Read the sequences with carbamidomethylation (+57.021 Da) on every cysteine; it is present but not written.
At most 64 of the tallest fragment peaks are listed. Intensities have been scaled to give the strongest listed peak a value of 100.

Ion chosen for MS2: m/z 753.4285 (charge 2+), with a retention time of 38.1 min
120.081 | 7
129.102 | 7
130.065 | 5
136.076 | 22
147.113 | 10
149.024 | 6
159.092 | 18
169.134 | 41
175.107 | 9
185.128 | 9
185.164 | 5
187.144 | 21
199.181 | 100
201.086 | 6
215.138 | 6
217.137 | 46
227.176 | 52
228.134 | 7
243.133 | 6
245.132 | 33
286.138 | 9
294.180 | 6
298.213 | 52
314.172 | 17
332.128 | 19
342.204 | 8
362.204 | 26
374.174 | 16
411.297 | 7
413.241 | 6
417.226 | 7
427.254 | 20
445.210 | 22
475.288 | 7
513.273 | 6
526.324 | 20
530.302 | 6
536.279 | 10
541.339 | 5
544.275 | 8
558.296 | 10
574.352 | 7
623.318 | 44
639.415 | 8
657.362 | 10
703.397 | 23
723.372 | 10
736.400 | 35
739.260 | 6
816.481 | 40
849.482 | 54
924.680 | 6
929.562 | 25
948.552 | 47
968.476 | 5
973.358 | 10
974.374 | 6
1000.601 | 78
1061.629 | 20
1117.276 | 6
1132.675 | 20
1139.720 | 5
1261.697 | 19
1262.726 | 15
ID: LMEALVLISNQFK
P(correct): 90%
Modified residues: none
Calculated monoisotopic mass: 1504.8323 Da
Precursor mass error: +6.7 ppm
Bonds covered: 10 of 12
Protein match: Exportin-5 (XPO5, Q9HAV4)
Protein's organism: Homo sapiens
Neutral mass: 1504.842 Da
Stretches of unproven order: L1-M2, N10-Q11
Identified fragments:
m/z 849.482: y7
m/z 948.552: y8
m/z 217.137: a2
m/z 623.318: y5
m/z 736.400: y6
m/z 245.132: b2
m/z 445.210: b4
m/z 1061.629: y9
m/z 1132.675: y10
m/z 332.128: internal MEA
m/z 1261.697: y11
m/z 314.172: internal EAL
m/z 374.174: b3
m/z 558.296: b5
m/z 657.362: b6
m/z 536.279: y4
m/z 147.113: y1
m/z 129.102: y1-H2O
m/z 120.081: immonium F
m/z 413.241: internal EALV
m/z 530.302: a5
m/z 294.180: y2

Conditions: The sample material stems from Homo sapiens. The sample: run type: fraction series; strain: Hep3B; material: cells; health: hepatocellular carcinoma; method: Q Exactive, data-dependent LC-MS/MS; fraction: fraction 23. Fragmentation | HCD.